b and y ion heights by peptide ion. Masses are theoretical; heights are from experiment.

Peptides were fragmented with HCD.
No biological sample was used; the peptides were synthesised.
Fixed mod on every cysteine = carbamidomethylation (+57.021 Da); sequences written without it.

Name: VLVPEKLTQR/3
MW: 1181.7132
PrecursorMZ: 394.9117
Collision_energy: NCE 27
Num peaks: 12
175.12 2 y1
213.16 26 b2
323.21 3 y5^2+
387.73 2 y6^2+
404.23 6 y3
436.25 100 y7^2+
485.79 26 y8^2+
517.31 8 y4
542.33 2 y9^2+
645.40 8 y5
774.45 5 y6
871.50 5 y7

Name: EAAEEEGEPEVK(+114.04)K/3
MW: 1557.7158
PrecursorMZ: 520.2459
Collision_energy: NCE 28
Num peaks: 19
147.11 3 y1
201.09 14 b2
272.12 2 b3
357.71 100 y5^2+
389.25 7 y2
401.17 3 b4
450.74 2 y7^2+
488.32 10 y3
515.26 2 y8^2+
530.21 4 b5
579.79 4 y9^2+
617.36 6 y4
644.31 3 y10^2+
659.25 2 b6
679.83 3 y11^2+
714.41 49 y5
716.27 6 b7
845.32 2 b8
900.48 3 y7

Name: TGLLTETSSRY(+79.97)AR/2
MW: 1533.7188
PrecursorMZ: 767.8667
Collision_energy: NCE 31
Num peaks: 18
159.08 6 b2
175.12 53 y1
272.16 100 b3
385.24 8 b4
460.70 42 y7^2+
486.29 7 b5
525.22 11 y8^2+
575.75 76 y9^2+
632.29 79 y10^2+
688.83 58 y11^2+
717.34 27 y12^2+
732.32 8 y5
819.35 27 y6
920.40 44 y7
1046.55 7 b10
1049.44 23 y8
1150.49 57 y9
1360.61 23 b12

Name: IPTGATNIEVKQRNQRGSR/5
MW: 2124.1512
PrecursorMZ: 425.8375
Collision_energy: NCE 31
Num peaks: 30
175.12 3 y1
211.14 4 b2
262.15 1 y2
302.17 1 y5^2+
319.17 2 y3
334.52 2 y8^3+
359.19 2 y6^2+
369.21 3 b4
377.21 6 y9^3+
410.24 42 y10^3+
437.24 1 y7^2+
440.25 6 b5
453.25 100 y11^3+
490.95 41 y12^3+
501.27 2 y8^2+
528.96 23 y13^3+
541.30 2 b6
550.97 2 b15^3+
562.64 19 y14^3+
565.32 2 y9^2+
586.32 12 y15^3+
605.33 37 y16^3+
614.85 3 y10^2+
639.01 31 y17^3+
655.34 5 b7
671.36 4 y18^3+
679.37 5 y11^2+
735.92 2 y12^2+
792.94 2 y13^2+
843.46 2 y14^2+

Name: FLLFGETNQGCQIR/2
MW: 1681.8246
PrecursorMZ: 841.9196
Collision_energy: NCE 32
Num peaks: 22
175.12 20 y1
261.16 100 b2
288.20 7 y2
374.24 21 b3
416.26 6 y3
438.21 2 y7^2+
488.74 1 y8^2+
521.31 1 b4
576.29 7 y4
581.77 2 y10^2+
633.31 33 y5
655.30 4 y11^2+
707.38 1 b6
711.84 2 y12^2+
761.37 15 y6
875.42 25 y7
922.47 2 b8
976.46 35 y8
1105.51 16 y9
1162.53 83 y10
1309.60 57 y11
1422.68 21 y12

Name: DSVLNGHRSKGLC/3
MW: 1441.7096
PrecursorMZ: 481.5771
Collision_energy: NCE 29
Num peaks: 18
179.05 24 y1
203.07 15 b2
292.13 2 y2
302.13 4 b3
349.15 2 y3
429.22 3 y7^2+
457.73 10 y8^2+
477.25 1 y4
514.76 41 y9^2+
564.28 1 y5
571.30 100 y10^2+
576.30 2 b11^2+
620.83 43 y11^2+
632.84 2 b12^2+
664.35 5 y12^2+
720.38 1 y6
914.46 2 y8
1028.51 1 y9